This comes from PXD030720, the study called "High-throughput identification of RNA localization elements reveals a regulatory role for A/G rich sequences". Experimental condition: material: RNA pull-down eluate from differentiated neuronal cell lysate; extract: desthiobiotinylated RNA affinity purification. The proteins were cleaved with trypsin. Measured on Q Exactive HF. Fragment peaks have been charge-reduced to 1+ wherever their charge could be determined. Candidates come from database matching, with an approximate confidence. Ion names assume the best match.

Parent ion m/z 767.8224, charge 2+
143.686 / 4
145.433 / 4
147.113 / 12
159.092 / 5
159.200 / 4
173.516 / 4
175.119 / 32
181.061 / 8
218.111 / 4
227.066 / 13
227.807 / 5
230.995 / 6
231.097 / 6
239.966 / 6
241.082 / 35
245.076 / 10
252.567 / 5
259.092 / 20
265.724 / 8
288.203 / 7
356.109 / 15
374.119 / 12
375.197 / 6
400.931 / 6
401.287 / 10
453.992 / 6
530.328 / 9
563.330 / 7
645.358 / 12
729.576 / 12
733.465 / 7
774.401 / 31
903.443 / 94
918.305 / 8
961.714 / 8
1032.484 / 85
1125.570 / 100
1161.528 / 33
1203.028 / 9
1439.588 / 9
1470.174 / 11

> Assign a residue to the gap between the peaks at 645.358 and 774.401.
A gap of 129.043 fits glutamate (E), residue mass 129.043.

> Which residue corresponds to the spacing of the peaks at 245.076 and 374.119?
A difference of 129.043 is observed; it matches glutamate (E), residue mass 129.043.

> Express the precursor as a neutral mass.
1533.630 Da, the result of (m/z minus 1.00728) times 2.

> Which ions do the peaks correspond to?
903.443  y7
1032.484  y8
241.082  EE-H2O internal
1161.528  y9
175.119  y1
774.401  y6
259.092  EE internal
356.109  b3-H2O
227.066  b2-H2O
374.119  b3
645.358  y5
245.076  b2
401.287  y3
530.328  y4
288.203  y2
231.097  EE-CO internal

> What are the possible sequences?
EDEEEEEDELLR (confidence 99%)

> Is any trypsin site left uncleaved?
No.